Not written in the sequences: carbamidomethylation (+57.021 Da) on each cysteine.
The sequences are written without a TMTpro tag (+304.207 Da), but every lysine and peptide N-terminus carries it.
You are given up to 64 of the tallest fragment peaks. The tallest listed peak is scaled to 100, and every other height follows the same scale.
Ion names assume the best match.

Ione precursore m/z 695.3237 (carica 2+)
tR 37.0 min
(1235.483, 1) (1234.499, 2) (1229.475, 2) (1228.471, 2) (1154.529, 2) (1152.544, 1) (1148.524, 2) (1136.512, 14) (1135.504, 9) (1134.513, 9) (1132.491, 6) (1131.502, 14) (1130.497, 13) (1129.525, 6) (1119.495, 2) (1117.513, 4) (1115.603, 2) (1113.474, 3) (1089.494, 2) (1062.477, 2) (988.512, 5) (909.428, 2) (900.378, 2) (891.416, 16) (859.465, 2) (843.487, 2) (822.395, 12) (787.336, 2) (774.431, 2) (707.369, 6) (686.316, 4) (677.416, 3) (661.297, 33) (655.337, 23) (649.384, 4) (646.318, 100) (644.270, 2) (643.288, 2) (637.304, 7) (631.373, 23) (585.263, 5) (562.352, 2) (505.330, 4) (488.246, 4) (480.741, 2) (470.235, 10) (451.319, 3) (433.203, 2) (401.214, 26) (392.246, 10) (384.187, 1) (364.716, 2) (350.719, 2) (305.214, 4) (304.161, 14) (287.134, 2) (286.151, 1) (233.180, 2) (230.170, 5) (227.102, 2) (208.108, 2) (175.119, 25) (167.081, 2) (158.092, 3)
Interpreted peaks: 175.119 is y1, 304.161 is y2, 433.203 is y3, 661.297 is y5, 392.246 is b1, 505.330 is b2, 562.352 is b3, 158.092 is y1-NH3, 286.151 is y2-H2O, 287.134 is y2-NH3, 643.288 is y5-H2O, 644.270 is y5-NH3, 787.336 is y7-H3PO4, 631.373 is b4-H3PO4, 859.465 is b6-H3PO4, 988.512 is b7-H3PO4, 686.316 is precursor-H2O++, 305.214 is cleaved tag
Candidates, best first: {"SIGS[Phospho]PMEER": "high"}
Mods: phosphorylation on S4 | Theoretical neutral mass: 1388.6332 Da | Intensity explained: 29% | Bond coverage: 7 of 8 | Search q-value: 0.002 | Source protein: Intraflagellar transport protein 74 homolog (IFT74, Q96LB3) | Species: Homo sapiens | Order not shown by the fragments: P5-M6

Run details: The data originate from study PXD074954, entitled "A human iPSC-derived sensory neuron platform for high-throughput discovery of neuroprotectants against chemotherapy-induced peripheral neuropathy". The sample under study is from Homo sapiens. Experimental condition: run type: fraction series; extract: Fe-NTA phosphopeptide enrichment; fraction: 19. Enzyme used for proteolysis: trypsin. Spectra were acquired by HCD fragmentation; the instrument was Orbitrap Ascend.